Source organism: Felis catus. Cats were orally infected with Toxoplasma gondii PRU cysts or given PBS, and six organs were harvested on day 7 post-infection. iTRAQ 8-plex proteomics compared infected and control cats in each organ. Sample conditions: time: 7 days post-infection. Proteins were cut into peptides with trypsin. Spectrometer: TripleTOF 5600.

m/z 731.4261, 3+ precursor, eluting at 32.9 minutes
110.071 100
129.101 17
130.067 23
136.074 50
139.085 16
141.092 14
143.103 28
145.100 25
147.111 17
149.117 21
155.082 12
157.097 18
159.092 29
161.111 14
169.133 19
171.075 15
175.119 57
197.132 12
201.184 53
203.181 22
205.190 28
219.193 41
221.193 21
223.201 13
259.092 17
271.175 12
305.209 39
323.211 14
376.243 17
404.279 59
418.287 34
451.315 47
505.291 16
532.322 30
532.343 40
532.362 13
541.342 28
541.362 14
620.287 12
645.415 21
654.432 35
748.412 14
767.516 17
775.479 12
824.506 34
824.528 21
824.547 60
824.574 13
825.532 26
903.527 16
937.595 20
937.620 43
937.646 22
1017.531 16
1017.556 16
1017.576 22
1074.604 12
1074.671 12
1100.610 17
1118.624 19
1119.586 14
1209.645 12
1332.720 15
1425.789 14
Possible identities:
1. (itraq8)-VQIEENTHLGILGPVIR, 0.99
Modifications: an iTRAQ 8-plex tag on the N-terminus | Monoisotopic mass: 2191.2632 Da | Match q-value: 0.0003 | Protein: ferroxidase (HEPH, A0ABI7X3M2) | Species: Felis catus
Peak identities: y1 175.119, y5 541.342, y5 2+ 271.175, y6 654.432, y7 767.516, y8 824.528, y9 937.620, y10 1074.671, b1 404.279, b2 532.343, b3 645.415, b5 903.527, b6 1017.556, b10 1425.789, b7-H2O 1100.610, imm. H 110.071